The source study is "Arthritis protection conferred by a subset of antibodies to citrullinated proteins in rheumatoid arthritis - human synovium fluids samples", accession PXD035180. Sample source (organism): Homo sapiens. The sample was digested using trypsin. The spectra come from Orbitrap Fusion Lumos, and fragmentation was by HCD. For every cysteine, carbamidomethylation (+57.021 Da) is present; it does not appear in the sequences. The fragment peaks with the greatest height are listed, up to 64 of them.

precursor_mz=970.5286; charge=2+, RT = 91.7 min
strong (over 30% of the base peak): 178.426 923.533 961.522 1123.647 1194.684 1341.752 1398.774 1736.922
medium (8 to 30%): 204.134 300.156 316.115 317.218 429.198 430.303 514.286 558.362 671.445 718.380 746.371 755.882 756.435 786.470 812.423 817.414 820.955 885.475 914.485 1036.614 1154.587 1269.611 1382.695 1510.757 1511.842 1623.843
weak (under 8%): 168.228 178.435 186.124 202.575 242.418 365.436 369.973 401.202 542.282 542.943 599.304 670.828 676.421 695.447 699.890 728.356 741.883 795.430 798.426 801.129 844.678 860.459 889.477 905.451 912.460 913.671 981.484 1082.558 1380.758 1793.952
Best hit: LGEELGFASLHDLQLLGK
Confidence in the match: near certain
PTMs: none
Theoretical neutral mass: 1939.0415 Da
Share of listed intensity explained: 82%
Bonds covered: 16 of 17
Species: Homo sapiens
Measured neutral mass: 1939.043 Da
Residues the ladder does not order: L1-G2
Fragment assignments: 204.13 y2+ | 317.22 y3+ | 430.30 y4+ | 558.36 y5+ | 671.45 y6+ | 786.47 y7+ | 923.53 y8+ | 1036.61 y9+ | 1123.65 y10+ | 1194.68 y11+ | 1341.75 y12+ | 1398.77 y13+ | 699.89 y13++ | 756.44 y14++ | 820.96 y15++ | 885.48 y16++ | 300.16 b3+ | 429.20 b4+ | 542.28 b5+ | 599.30 b6+ | 746.37 b7+ | 817.41 b8+ | 1154.59 b11+ | 1269.61 b12+ | 1382.70 b13+ | 1510.76 b14+ | 755.88 b14++ | 1623.84 b15+ | 812.42 b15++ | 1736.92 b16+ | 1793.95 b17+ | 186.12 y2-H2O+ | 1380.76 y13-H2O+ | 728.36 b7-H2O+ | 860.46 b16-NH3++ | 401.20 a4+ | 514.29 a5+ | 718.38 a7+ | 961.52 prec-H2O++ | 316.12 internal GEE